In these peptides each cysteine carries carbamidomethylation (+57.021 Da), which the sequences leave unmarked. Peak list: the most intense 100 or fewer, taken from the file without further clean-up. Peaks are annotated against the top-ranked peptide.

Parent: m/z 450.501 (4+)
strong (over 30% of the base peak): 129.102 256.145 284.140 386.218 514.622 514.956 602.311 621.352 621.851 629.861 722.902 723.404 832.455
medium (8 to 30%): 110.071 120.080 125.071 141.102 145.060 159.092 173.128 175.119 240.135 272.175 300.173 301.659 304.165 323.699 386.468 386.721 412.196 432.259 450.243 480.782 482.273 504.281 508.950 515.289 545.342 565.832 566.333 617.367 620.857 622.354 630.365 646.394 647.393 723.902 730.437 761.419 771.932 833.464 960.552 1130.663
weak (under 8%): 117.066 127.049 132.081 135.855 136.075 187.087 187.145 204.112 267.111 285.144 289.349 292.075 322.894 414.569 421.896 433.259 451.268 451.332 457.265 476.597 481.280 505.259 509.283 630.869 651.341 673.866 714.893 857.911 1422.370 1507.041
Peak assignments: 117.07 [a2], 127.05 [b2-18], 145.06 [b2], 159.09 [immonium W], 175.12 [y1], 240.14 [b3-18], 256.15 [internal-PW-28], 284.14 [internal-PW], 285.14 [internal-PW iso1], 304.17 [y2], 323.70 [y5(2+)], 386.22 [y13(4+)], 386.47 [y13(4+) iso1], 386.72 [y13(4+) iso2], 432.26 [y3], 433.26 [y3 iso1], 480.78 [y8(2+)], 481.28 [y8(2+) iso1], 482.27 [y12(3+)], 514.62 [y13(3+)], 514.96 [y13(3+) iso1], 515.29 [y13(3+) iso2], 545.34 [y4], 565.83 [y10(2+)], 566.33 [y10(2+) iso1], 620.86 [y11-18(2+)], 621.35 [y11-17(2+)], 621.85 [y11-17(2+) iso1], 622.35 [y11-17(2+) iso2], 629.86 [y11(2+)], 630.37 [y11(2+) iso1], 630.87 [y11(2+) iso2], 646.39 [y5], 647.39 [y5 iso1], 722.90 [y12(2+)], 723.40 [y12(2+) iso1], 723.90 [y12(2+) iso2], 761.42 [y6], 832.46 [y7], 833.46 [y7 iso1], 960.55 [y8], 1130.66 [y10]
Match: GSLPWQGLKADTLKER, probability 99%
PTMs: none; Chemical formula: C80H131N23O24; Calculated mass: 1797.9737 Da; Intensity explained: 68%; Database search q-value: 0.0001; Residues the ladder does not order: G1-S2, G7-L8

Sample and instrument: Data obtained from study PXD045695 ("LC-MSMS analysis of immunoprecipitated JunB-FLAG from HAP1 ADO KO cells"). The sample was taken from Homo sapiens. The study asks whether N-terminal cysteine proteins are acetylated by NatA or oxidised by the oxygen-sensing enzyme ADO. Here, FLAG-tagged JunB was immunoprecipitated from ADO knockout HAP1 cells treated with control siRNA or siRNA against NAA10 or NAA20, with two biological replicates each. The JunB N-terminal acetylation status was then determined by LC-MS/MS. Sample details: strain: HAP1; material: cells; genotype: ADO knockout, transfected with JUNB-FLAG plasmid; health: chronic myelogenous leukemia derived cell line; treatment: non-targeting control siRNA; dose: 25 nM siRNA; medium: IMDM; extract: JUNB-FLAG immunoprecipitation (Flag-Trap), Arg-C digest. Instrument = Orbitrap Eclipse; fragmentation = HCD.